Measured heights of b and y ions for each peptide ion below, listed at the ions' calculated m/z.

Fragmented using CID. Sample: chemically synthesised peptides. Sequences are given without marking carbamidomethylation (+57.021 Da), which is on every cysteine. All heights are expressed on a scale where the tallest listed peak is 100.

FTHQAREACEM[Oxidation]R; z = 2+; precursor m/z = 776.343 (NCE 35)
322.154;13 "y2"
386.182;6 "b3"
451.197;3 "y3"
514.241;6 "b4"
551.248;4 "b9++"
583.756;7 "y9++"
585.278;8 "b5"
611.228;5 "y4"
615.770;4 "b10++"
652.285;11 "y10++"
682.265;23 "y5"
689.287;14 "b11++"
702.809;2 "y11++"
741.379;19 "b6"
870.422;25 "b7"
941.459;15 "b8"
1038.446;5 "y8"
1101.489;5 "b9"
1166.504;3 "y9"
1230.532;100 "b10"
1377.567;13 "b11"

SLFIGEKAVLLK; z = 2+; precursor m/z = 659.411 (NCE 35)
201.123;5 "b2"
260.197;8 "y2"
336.244;1 "y6++"
348.192;32 "b3"
373.281;6 "y3"
388.221;1 "b7++"
429.276;5 "y8++"
461.276;3 "b4"
472.349;7 "y4"
473.274;3 "b9++"
485.818;25 "y9++"
518.297;2 "b5"
529.816;1 "b10++"
543.386;12 "y5"
559.353;100 "y10++"
586.358;1 "b11++"
615.895;4 "y11++"
647.340;4 "b6"
671.481;15 "y6"
775.435;1 "b7"
800.524;10 "y7"
846.472;8 "b8"
857.545;93 "y8"
945.540;13 "b9"
970.630;34 "y9"
1058.625;21 "b10"
1117.698;17 "y10"
1171.708;20 "b11"

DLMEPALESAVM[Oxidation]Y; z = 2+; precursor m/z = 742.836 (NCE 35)
229.118;4 "b2"
329.117;16 "y2"
360.159;8 "b3"
428.185;13 "y3"
489.201;34 "b4"
499.222;14 "y4"
586.254;50 "y5"
657.291;18 "b6"
715.297;91 "y6"
770.375;48 "b7"
828.381;7 "y7"
899.418;54 "y8"
986.450;9 "b9"
996.471;100 "y9"
1057.487;8 "b10"
1125.513;16 "y10"
1156.555;33 "b11"
1256.554;2 "y11"
1303.591;10 "b12"
1369.638;1 "y12"